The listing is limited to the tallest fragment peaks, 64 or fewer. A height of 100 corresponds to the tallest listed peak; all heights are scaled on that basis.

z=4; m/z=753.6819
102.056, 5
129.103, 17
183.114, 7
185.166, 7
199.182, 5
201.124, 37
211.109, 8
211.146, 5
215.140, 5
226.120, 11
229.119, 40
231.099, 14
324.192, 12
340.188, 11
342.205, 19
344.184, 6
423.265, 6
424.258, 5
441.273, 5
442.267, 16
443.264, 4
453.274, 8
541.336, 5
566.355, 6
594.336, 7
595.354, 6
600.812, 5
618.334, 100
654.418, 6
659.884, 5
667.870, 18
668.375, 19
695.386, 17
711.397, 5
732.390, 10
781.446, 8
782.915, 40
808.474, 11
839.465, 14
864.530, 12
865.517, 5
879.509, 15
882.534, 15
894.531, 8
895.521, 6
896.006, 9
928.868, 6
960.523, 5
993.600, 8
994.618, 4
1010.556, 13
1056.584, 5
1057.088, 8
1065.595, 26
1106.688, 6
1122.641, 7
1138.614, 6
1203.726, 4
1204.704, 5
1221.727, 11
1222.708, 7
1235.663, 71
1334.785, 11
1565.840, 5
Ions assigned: 594.336 y_5; 695.386 y_6 +T; 808.474 y_7 +L; 879.509 y_8 +A; 1010.556 y_9 +M; 1138.614 y_10 +Q; 1235.663 y_11 +P; 618.334 y_11++; 667.870 y_12++ +V; 732.390 y_13++ +E; 782.915 y_14++ +T; 839.465 y_15++ +L; 896.006 y_16++ +L; 960.523 y_17++ +E; 1065.595 y_19++ +PL; 229.119 b_2 +EV; 342.205 b_3 +L; 441.273 b_4 +V; 882.534 b_8; 1221.727 b_11 +PLE; 1334.785 b_12 +L; 129.103 y_1-H2O; 1056.584 y_19-H2O++; 1057.088 y_19-NH3++; 211.109 b_2-H2O; 324.192 b_3-H2O; 423.265 b_4-H2O; 864.530 b_8-H2O; 865.517 b_8-NH3; 1204.704 b_11-NH3; 102.056 a_1; 201.124 a_2; 211.146 int. IP; 215.140 int. LT; 226.120 int. PQ; 231.099 int. TE; 340.188 int. PLE; 344.184 int. LTE; 442.267 int. AEKI; 453.274 int. IPLE; 566.355 int. PLELL; 668.375 y_12++ isotope
Rank 1: EVLVAEKIPLELLTEVPQMALTSGFRK
Reliability: confident, 99%
Modifications: none
Formula: C137H231N33O40S
Mass error: +6.9 ppm
Protein match: Heterodisulfide reductase subunit C (SAMN02745219_03086, A0A1M6L8S7)
Precursor neutral mass: 3010.698 Da
Residues the ladder does not order: E1-V2, A5-I8, P9-L10, S23-K27

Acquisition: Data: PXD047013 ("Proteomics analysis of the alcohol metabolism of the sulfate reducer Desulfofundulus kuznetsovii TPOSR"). Organism of origin: Desulfofundulus sp. TPOSR. Enzyme: trypsin. Instrument = Orbitrap Exploris 480; fragmentation = HCD.